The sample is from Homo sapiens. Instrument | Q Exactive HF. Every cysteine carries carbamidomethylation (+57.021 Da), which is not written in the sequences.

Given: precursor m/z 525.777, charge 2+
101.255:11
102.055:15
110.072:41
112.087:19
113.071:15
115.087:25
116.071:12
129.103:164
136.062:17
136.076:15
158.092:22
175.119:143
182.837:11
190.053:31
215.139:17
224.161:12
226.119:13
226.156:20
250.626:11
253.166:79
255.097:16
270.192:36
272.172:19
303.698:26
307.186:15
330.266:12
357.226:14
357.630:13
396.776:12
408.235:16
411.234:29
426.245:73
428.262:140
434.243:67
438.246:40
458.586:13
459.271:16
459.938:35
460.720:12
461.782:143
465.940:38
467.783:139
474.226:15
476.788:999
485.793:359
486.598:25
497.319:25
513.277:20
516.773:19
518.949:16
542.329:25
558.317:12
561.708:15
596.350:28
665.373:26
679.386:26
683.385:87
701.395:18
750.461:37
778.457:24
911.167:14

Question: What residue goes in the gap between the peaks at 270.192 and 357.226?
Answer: Observed difference: 87.034. Matching residue: serine (S). Residue mass: 87.032.

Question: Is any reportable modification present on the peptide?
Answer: Yes, namely phosphorylation on S4.

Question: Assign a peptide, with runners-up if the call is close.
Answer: LRSS[Phospho]VPGVR, probable, 90%

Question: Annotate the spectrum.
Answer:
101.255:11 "unknown"
102.055:15 "unknown"
110.072:41 "unknown"
112.087:19 "imm R-NH3"
113.071:15 "unknown"
115.087:25 "unknown"
116.071:12 "unknown"
129.103:164 "unknown"
136.062:17 "unknown"
136.076:15 "unknown"
158.092:22 "y1-NH3"
175.119:143 "y1"
182.837:11 "unknown"
190.053:31 "unknown"
215.139:17 "unknown"
224.161:12 "unknown"
226.119:13 "unknown"
226.156:20 "unknown"
250.626:11 "unknown"
253.166:79 "b2-NH3"
255.097:16 "unknown"
270.192:36 "b2"
272.172:19 "unknown"
303.698:26 "unknown"
307.186:15 "unknown"
330.266:12 "unknown"
357.226:14 "b3"
357.630:13 "unknown"
396.776:12 "unknown"
408.235:16 "unknown"
411.234:29 "y4-NH3"
426.245:73 "b4-H3PO4"
428.262:140 "y4"
434.243:67 "unknown"
438.246:40 "unknown"
458.586:13 "unknown"
459.271:16 "unknown"
459.938:35 "unknown"
460.720:12 "y8-NH3²⁺"
461.782:143 "unknown"
465.940:38 "unknown"
467.783:139 "unknown"
474.226:15 "unknown"
476.788:999 "prec-H3PO4²⁺"
485.793:359 "unknown"
486.598:25 "unknown"
497.319:25 "unknown"
513.277:20 "unknown"
516.773:19 "prec-H2O²⁺"
518.949:16 "unknown"
542.329:25 "unknown"
558.317:12 "unknown"
561.708:15 "unknown"
596.350:28 "y6-H3PO4"
665.373:26 "unknown"
679.386:26 "b7-H3PO4"
683.385:87 "y7-H3PO4"
701.395:18 "unknown"
750.461:37 "unknown"
778.457:24 "b8-H3PO4"
911.167:14 "unknown"